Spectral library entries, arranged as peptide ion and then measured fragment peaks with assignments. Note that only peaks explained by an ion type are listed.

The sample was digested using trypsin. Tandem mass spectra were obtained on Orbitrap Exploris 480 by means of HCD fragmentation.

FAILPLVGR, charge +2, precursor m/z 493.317
541.349 | 10000 y5
219.114 | 3606 b2
654.433 | 3403 y6
767.518 | 2681 y7
120.081 | 2391 imm(F)
332.199 | 2025 b3
191.119 | 1820 a2
271.178 | 1584 y5++
838.555 | 837 y8
199.182 | 549 internal IL-CO
444.296 | 457 y4
211.145 | 349 internal LP
175.121 | 284 y1
227.177 | 258 internal IL
232.142 | 201 y2
331.211 | 192 y3
310.214 | 185 internal PLV
183.150 | 157 internal LP-CO
185.130 | 156 internal AI
637.410 | 130 b6-H2O
314.187 | 106 b3-H2O
Match confidence: 99%